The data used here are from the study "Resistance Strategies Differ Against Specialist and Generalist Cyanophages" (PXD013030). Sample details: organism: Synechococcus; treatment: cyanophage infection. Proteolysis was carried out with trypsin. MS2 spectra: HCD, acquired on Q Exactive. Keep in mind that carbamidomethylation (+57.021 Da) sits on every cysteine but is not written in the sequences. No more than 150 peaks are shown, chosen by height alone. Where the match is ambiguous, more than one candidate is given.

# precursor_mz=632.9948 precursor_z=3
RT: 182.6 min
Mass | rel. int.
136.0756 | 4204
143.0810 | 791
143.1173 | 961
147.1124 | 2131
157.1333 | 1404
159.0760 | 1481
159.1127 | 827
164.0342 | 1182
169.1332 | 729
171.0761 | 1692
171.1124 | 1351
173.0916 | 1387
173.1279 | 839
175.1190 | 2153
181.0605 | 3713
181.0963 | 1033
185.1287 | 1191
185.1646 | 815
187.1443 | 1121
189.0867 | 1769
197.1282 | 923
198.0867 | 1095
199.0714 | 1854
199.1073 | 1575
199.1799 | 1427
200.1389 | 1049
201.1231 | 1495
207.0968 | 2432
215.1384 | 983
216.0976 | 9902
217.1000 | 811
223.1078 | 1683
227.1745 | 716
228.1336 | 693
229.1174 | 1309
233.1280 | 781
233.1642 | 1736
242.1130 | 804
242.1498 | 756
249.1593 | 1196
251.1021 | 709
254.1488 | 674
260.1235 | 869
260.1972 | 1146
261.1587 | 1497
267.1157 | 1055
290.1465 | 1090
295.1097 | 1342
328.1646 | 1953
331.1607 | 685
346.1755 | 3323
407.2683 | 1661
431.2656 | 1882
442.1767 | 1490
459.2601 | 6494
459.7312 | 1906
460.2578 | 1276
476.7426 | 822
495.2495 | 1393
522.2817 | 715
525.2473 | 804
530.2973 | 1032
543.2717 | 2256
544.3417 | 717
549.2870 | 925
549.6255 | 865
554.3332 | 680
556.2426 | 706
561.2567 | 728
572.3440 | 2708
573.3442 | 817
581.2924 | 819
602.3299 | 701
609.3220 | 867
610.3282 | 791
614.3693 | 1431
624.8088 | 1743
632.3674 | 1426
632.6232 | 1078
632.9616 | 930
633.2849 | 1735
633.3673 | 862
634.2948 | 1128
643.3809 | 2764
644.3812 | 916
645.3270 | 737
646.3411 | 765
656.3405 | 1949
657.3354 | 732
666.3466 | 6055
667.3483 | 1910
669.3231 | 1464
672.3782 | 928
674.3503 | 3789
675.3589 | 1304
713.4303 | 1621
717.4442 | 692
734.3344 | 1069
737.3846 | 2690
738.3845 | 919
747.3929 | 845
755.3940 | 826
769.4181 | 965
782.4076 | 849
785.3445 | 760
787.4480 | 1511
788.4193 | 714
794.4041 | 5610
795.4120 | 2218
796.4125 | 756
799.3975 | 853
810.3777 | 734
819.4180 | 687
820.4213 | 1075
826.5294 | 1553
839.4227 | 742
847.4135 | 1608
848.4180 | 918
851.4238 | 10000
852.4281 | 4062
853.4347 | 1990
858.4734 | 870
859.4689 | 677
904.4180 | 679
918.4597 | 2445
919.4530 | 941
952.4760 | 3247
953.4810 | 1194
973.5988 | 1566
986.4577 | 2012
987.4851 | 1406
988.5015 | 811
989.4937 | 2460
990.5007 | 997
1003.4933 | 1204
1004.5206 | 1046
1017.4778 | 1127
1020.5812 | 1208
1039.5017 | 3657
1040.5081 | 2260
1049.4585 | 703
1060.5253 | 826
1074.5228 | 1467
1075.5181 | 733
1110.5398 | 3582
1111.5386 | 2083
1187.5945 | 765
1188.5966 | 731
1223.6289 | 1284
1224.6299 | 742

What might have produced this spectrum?
#1 SQPTFLIASTGGAGSDFLK (0.99)

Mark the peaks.
851.42 = y9+; 216.10 = b2+; 459.26 = int. PTFL; 666.35 = y6+; 794.40 = y8+; 852.43 = y9+ M+1; 674.35 = b6+; 1039.50 = y11+; 1110.54 = y12+; 346.18 = int. PTF; 952.48 = y10+; 643.38 = int. PTFLIA; 572.34 = int. PTFLI; 737.38 = y7+; 1040.51 = y11+ M+1; 795.41 = y8+ M+1; 147.11 = y1+; 1111.54 = y12+ M+1; 853.43 = y9+ M+2; 328.16 = int. PTF-H2O; 656.34 = b6-H2O+; 667.35 = y6+ M+1; 199.07 = b2-NH3+; 407.27 = y3+; 787.45 = b7+; 675.36 = b6+ M+1; 1223.63 = y13+; 953.48 = y10+ M+1; 260.20 = y2+; 198.09 = b2-H2O+; 769.42 = b7-H2O+; 738.38 = y7+ M+1; 644.38 = int. PTFLIA M+1; 858.47 = b8+; 260.12 = int. AST; 609.32 = y5+; 476.74 = y10++; 573.34 = int. PTFLI M+1; 217.10 = b2+ M+1; 242.11 = int. AST-H2O; 796.41 = y8+ M+2; 1224.63 = y13+ M+1; 657.34 = b6-NH3+; 859.47 = b8+ M+1

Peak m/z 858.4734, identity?
mz=858.4734; ion=b8+; description=the first 8 residues (SQPTFLIA), charge 1+

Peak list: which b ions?
b2, b6, b7 and b8.

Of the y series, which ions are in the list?
y1, y2, y3, y5, y6, y7, y8, y9, y10, y11, y12 and y13.